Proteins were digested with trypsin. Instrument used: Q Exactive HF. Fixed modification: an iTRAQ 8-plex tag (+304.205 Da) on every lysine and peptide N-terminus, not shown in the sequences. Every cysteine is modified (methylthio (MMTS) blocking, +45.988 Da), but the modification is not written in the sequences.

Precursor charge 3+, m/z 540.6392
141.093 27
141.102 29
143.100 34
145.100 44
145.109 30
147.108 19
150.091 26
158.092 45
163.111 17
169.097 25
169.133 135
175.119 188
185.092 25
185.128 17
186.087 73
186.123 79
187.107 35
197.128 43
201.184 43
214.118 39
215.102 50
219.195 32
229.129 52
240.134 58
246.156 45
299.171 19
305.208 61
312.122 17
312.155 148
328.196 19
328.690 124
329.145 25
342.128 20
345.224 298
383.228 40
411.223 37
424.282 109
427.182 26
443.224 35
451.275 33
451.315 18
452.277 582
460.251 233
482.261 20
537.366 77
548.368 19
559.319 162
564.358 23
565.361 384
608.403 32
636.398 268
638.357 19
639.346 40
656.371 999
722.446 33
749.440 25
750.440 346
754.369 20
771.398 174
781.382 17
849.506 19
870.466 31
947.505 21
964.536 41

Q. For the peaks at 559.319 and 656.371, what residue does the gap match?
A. The two peaks differ by 97.052; this matches proline (P), residue mass 97.053.

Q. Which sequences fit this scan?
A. FLANVDPVDVAR
Conf.: near certain, 99%

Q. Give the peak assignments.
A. 656.371 is y6 | 452.277 is b1 | 565.361 is b2 | 750.440 is b4 | 345.224 is y3 | 636.398 is b3 | 460.251 is y4 | 175.119 is y1 | 771.398 is y7 | 559.319 is y5 | 312.155 is internal VDP | 169.133 is internal PV-CO | 328.690 is y6++ | 424.282 is a1 | 186.123 is internal NV-CO | 537.366 is a2 | 186.087 is internal AN | 229.129 is y2-NH3 | 215.102 is internal VD | 158.092 is y1-NH3 | 246.156 is y2 | 197.128 is internal PV | 964.536 is b6 | 639.346 is y6-NH3 | 214.118 is internal NV | 411.223 is internal VDPV | 443.224 is y4-NH3 | 187.107 is internal VD-CO | 722.446 is a4 | 608.403 is a3 | 870.466 is y8 | 427.182 is internal DPVD | 329.145 is internal NVD | 947.505 is b6-NH3 | 482.261 is internal PVDVA | 754.369 is y7-NH3 | 328.196 is y3-NH3 | 849.506 is b5 | 638.357 is y6-H2O | 299.171 is internal LAN | 185.128 is internal LA

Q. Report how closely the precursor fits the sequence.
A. We calculate m/z 540.6401, so the error is -1.7 ppm.

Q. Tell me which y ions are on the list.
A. y1, y2, y3, y4, y5, y6, y7 and y8.